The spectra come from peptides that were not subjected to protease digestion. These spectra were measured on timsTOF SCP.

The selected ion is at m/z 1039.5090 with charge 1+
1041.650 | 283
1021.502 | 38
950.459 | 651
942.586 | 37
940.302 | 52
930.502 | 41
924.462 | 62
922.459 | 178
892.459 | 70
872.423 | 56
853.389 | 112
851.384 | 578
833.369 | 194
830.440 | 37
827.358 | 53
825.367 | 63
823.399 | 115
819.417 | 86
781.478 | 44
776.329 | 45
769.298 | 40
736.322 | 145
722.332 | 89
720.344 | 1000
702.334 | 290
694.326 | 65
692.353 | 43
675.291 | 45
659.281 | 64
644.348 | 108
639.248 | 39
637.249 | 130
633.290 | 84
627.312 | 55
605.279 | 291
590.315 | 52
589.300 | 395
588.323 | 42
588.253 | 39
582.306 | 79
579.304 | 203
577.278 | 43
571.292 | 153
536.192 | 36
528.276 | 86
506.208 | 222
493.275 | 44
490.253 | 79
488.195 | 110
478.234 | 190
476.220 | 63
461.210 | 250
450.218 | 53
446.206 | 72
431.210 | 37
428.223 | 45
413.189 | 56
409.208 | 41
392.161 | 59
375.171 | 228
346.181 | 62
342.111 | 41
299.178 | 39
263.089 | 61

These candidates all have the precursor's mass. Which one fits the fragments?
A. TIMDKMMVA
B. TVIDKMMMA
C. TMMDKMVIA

It's A: TIMDKMMVA.

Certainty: very strong, 99%
Marked peaks:
ion	m/z
int. MM	263.089
b3	346.181
int. MDK	375.171
b4	461.210
int. KMMV	490.253
int. MDKM	506.208
b5-H2O	571.292
y5	579.304
b5	589.300
a6	692.353
y6	694.326
b6-H2O	702.334
b6	720.344
a7	823.399
y7	825.367
b7-H2O	833.369
b7	851.384
a8	922.459
b8	950.459
precursor-H2O	1021.502